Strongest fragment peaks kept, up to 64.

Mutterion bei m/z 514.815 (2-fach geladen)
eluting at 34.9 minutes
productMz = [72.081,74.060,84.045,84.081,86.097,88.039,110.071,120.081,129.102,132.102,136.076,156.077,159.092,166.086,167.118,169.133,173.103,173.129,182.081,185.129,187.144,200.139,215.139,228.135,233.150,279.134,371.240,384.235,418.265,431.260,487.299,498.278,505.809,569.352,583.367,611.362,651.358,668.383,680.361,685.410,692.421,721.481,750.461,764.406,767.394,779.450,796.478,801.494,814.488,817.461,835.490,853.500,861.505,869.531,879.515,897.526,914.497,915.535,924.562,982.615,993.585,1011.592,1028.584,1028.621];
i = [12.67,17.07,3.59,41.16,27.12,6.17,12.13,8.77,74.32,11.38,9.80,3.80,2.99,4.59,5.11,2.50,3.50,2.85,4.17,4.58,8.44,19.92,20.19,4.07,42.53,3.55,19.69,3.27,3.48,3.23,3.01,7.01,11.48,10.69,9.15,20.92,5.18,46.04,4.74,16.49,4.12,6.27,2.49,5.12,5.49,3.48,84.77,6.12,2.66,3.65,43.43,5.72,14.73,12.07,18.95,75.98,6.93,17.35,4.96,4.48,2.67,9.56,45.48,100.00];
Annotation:
132.102 → y(1)+ +L
233.150 → y(2)+ +T
418.265 → y(4)+ +GK
801.494 → y(7)+ +RNI
228.135 → b(2)+ +NI
384.235 → b(3)+ +R
498.278 → b(4)+ +N
611.362 → b(5)+ +I
668.383 → b(6)+ +G
796.478 → b(7)+ +K
897.526 → b(8)+ +T
215.139 → y(2)-H2O+
651.358 → b(6)-NH3+
779.450 → b(7)-NH3+
879.515 → b(8)-H2O+
200.139 → a(2)+
583.367 → a(5)+
869.531 → a(8)+
505.809 → precursor-H2O++
1028.621 → precursor+
74.060 → imm T
84.081 → imm K-NH3
86.097 → imm L/I
Proposed peptide: NIRNIGKTL
Probability correct: 99%
Modified residues: none; Calculated monoisotopic mass: 1027.6138 Da; Backbone bonds with an ion: 7 of 8; Measured neutral mass: 1027.615 Da

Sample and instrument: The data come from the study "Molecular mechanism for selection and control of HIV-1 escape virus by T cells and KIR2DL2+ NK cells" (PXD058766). Organisms in this study: Homo sapiens and Human immunodeficiency virus 1. Recorded for this sample: strain: CD4.221-C*12:02; material: B lymphoblastoid cells; treatment: HIV-1 NL4-3 PolV472A infection; genotype: virus Pol V472A mutant; time: 3 days post infection; extract: HLA class I peptides (W6/32 immunoprecipitation); fraction: odd fraction pool. These are peptides measured without any protease digest. Recorded on Q Exactive HF.